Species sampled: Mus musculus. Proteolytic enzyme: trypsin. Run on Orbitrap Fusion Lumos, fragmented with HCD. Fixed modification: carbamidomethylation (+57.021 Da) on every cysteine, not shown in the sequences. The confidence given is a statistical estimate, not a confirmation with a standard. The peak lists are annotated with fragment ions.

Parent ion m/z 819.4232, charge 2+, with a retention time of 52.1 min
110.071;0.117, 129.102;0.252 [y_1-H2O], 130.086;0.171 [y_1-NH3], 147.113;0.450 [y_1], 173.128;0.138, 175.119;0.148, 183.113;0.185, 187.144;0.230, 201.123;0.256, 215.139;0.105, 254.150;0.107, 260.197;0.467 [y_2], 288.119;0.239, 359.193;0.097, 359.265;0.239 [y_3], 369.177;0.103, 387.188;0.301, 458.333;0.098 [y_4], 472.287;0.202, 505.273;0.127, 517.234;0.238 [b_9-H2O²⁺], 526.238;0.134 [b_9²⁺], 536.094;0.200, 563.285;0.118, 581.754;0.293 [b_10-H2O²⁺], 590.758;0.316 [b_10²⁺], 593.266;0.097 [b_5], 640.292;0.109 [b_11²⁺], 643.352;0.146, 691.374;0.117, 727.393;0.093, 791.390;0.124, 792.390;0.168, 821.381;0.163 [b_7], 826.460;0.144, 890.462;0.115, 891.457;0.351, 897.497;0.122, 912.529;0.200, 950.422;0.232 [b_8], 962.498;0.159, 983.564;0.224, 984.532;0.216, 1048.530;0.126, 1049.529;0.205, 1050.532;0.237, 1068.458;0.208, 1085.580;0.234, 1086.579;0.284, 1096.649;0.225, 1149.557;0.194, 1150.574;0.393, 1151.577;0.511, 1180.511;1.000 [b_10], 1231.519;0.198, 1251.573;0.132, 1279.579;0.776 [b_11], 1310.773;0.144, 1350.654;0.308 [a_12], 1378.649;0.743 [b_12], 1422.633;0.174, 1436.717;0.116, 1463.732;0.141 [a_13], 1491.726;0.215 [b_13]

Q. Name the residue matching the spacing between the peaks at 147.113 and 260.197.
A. The residue matching the gap of 113.084 is leucine or isoleucine (L/I), residue mass 113.084.

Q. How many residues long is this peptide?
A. The peptide is 14 residues long.

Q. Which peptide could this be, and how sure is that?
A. SGRYEVEETEVVIK, very strong

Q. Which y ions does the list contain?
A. y1, y2, y3 and y4.

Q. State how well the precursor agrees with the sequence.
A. +0.6 ppm, based on a calculated m/z of 819.4227.

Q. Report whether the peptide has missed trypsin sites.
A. 1 skipped, after R3.

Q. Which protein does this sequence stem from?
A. Caldesmon 1 (Cald1, E9QA15), residues 157 to 170.